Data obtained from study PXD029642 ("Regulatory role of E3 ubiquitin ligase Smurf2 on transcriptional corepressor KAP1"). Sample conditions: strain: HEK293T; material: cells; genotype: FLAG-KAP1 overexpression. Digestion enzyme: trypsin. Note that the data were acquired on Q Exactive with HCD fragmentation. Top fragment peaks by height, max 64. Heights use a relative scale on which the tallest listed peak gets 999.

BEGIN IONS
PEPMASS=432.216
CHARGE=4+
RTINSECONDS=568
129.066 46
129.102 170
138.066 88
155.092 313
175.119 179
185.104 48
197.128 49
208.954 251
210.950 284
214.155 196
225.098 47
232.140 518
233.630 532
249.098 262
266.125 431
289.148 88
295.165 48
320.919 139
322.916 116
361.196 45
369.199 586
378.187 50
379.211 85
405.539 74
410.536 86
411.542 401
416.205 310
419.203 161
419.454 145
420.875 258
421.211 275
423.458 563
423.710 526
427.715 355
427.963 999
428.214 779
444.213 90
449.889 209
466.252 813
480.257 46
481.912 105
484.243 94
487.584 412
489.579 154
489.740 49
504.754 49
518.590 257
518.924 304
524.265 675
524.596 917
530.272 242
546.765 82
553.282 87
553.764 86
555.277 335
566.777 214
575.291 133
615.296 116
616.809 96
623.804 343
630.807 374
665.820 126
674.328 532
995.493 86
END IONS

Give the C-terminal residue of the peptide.
Arginine [R].

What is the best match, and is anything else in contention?
1) HQITHTREEQPHGR (0.90)

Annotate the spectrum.
175.119 [y1], 185.104 [y3 2+], 232.140 [y2], 233.630 [y4 2+], 249.098 [b2-NH3], 266.125 [b2], 289.148 [y5-NH3 2+], 361.196 [b3-H2O], 369.199 [y3], 378.187 [b9 3+], 379.211 [b3], 416.205 [y10 3+], 420.875 [b10 3+], 421.211 [b10 3+ M+1], 427.715 [parent-H2O 4+], 427.963 [parent-NH3 4+], 428.214 [parent-NH3 4+ M+1], 449.889 [y11 3+], 466.252 [y4], 480.257 [b4], 487.584 [y12 3+], 504.754 [y8 2+], 530.272 [y13 3+], 546.765 [y9-NH3 2+], 555.277 [y9 2+], 566.777 [b9 2+], 615.296 [y10-NH3 2+], 623.804 [y10 2+], 630.807 [b10 2+], 665.820 [y11-NH3 2+], 674.328 [y11 2+]

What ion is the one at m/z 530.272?
It is y13 3+ at m/z 530.272: the last 13 residues (QITHTREEQPHGR), charge 3+.